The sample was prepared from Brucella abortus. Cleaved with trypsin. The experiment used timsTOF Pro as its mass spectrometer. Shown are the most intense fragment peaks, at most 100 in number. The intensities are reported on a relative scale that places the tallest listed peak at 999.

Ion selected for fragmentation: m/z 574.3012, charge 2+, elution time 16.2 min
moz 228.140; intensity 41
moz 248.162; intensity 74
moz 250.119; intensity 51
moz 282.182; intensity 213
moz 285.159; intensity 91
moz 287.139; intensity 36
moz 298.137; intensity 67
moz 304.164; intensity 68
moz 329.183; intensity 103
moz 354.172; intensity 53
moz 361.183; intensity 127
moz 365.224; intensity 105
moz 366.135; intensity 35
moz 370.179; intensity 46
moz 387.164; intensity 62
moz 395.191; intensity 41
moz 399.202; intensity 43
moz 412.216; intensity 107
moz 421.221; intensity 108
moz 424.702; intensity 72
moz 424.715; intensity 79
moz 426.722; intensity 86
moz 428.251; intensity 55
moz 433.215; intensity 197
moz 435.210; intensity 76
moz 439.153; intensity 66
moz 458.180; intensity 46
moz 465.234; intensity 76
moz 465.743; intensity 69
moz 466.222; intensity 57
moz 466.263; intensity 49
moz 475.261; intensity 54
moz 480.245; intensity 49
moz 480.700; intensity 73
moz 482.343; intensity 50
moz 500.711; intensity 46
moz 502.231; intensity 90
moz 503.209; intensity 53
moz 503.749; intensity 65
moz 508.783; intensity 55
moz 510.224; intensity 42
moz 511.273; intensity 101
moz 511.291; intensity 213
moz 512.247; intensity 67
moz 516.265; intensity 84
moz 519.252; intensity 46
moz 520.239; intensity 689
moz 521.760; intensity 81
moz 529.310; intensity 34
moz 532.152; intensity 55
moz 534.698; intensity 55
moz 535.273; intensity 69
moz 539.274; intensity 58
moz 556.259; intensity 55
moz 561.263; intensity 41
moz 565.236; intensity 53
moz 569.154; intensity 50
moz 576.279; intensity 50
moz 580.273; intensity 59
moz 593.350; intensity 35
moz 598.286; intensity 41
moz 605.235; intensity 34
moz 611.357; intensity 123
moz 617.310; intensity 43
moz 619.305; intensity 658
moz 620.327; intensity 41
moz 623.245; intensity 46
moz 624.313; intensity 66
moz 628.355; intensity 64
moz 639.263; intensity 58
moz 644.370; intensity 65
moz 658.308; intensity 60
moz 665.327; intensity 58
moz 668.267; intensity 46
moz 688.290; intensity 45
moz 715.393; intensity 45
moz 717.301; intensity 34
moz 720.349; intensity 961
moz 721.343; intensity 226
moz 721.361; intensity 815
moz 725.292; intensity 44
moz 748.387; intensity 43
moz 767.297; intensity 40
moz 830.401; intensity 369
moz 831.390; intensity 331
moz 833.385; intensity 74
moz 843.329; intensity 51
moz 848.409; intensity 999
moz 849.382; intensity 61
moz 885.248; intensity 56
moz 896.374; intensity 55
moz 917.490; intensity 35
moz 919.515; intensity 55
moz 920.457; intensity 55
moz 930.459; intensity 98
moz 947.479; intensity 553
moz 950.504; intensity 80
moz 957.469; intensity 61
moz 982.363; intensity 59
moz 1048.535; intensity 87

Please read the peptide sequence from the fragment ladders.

A neutral mass of 1146.588 Da follows from the precursor at m/z 574.3012 with charge 2+.

y series, read from the C-terminus, starting from water plus a proton (19.018):
y2 304.164: +285.146 = perhaps E + R, or V + W (order unknown)
y4 520.239: +216.075 = perhaps D + T, or E + S (order unknown)
y5 619.305: +99.066 = V
y6 720.349: +101.044 = T
y7 848.409: +128.060 = Q
y8 947.479: +99.070 = V
y9 1048.535: +101.056 = T
Remainder from the last y ion to MH+: 99.06 = V

Stepping through the b ions from the N-terminus, beginning from a proton (1.007):
b(n) 428.251: +427.244 = residues not identified by this step
b(n) 628.355: +200.104 = perhaps L/I + S, or T + V (order unknown)
b(n) 715.393: +87.038 = S
Remainder from the last b ion to MH+ minus water: 414.19 = residues not identified by this step

Between the cleavages of b 715.393 and y 304.164, by the precursor mass: 129.05 = E

What the steps support is VTVQTVSE[gap 285.146]; they leave the rest open.

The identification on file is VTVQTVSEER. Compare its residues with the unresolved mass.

285.146 = ER (calculated 285.144)
The peptide's calculated mass is 1146.588 Da.

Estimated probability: 99%
Ions assigned: 282.18 (b3-H2O), 287.14 (y2-NH3), 304.16 (y2), 329.18 (internal-TVQ), 424.72 (y7(2+)), 428.25 (b4), 465.23 (y8-H2O(2+)), 502.23 (y4-H2O), 503.21 (y4-NH3), 511.29 (b5-H2O), 520.24 (y4), 619.31 (y5), 628.36 (b6), 715.39 (b7), 720.35 (y6), 830.40 (y7-H2O), 831.39 (y7-NH3), 848.41 (y7), 930.46 (y8-NH3), 947.48 (y8), 1048.54 (y9)